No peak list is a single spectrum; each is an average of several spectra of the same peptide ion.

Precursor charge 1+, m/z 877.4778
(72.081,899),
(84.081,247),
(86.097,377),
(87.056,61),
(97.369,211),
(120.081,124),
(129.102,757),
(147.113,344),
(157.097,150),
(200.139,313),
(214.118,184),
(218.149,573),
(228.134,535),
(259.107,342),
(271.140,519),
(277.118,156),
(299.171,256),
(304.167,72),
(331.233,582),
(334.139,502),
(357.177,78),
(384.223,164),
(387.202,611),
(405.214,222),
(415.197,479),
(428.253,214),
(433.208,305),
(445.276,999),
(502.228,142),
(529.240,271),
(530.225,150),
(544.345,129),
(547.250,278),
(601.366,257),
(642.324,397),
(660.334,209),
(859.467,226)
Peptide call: EFGVNLAK
Confidence: 99%
Molecular formula: C40H64N10O12
Calculated monoisotopic mass: 876.4705 Da
Cleavages seen: 6 of 7
From protein: Dihydrolipoyllysine-residue acetyltransferase component of pyruvate dehydrogenase complex (aceF, P06959)
Position in protein: 339-346
Species: Escherichia coli
Stretches of unproven order: E1-F2
Marked peaks:
445.276	y4
72.081	imm(V)
129.102	y1-H2O
331.233	y3
218.149	y2
228.134	internal NL
271.140	internal GVN
334.139	b3
415.197	b4-H2O
642.324	b6-H2O
86.097	imm(L/I)
147.113	y1
200.139	y2-H2O
433.208	b4
547.250	b5
529.240	b5-H2O
601.366	y6
299.171	internal NLA
84.081	imm(K-NH3)
859.467	prec-H2O
405.214	a4
428.253	y4-NH3
660.334	b6
214.118	internal VN
384.223	internal GVNL
277.118	b2
157.097	internal GV
530.225	b5-NH3
544.345	y5
120.081	imm(F)
304.167	internal FGV
87.056	imm(N)

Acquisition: The sample originates from Escherichia coli. Fragmentation method: HCD.